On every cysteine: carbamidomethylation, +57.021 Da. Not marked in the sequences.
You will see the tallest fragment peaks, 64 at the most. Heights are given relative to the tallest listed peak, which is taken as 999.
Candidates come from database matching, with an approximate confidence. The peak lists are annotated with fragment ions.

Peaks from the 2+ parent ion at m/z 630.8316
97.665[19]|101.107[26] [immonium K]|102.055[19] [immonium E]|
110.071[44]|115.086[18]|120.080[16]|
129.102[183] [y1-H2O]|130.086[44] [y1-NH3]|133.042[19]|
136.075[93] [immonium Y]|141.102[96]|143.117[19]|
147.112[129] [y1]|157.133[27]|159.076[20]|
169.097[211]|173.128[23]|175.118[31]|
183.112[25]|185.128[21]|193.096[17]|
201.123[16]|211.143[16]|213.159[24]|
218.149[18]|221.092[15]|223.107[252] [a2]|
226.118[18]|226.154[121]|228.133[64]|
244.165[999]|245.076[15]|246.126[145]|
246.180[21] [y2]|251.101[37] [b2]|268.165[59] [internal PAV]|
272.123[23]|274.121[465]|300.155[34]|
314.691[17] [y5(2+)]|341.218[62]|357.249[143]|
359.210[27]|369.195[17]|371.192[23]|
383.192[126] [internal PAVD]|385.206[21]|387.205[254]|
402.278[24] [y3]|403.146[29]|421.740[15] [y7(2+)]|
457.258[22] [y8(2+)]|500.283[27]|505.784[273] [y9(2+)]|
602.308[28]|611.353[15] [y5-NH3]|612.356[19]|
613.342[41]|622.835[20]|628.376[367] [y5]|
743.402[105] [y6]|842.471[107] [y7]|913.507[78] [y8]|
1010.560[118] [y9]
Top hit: SYPAVDPERVK [secure]
Modifications: none; Elemental formula: C56H89N15O18; Theoretical neutral mass: 1259.6510 Da; Precursor error: -1.9 ppm; Matched intensity: 39%; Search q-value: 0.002; Order taken from the database: S1-Y2, P7-E8

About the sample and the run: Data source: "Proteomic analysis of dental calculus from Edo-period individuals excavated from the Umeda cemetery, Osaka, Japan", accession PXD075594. Palaeoproteomic analysis of dental calculus from premodern commoners buried in an urban cemetery, used to identify dietary proteins and assess the accessibility of food items. Calculus from each individual was extracted separately, and EDTA and pellet fractions were analysed by LC-MS/MS alongside bone collagen stable isotope analysis. Experimental condition: organism: Homo sapiens; material: dental calculus (archaeological). Proteins were proteolysed with trypsin. The instrument was Q Exactive Plus, and the fragmentation method was HCD.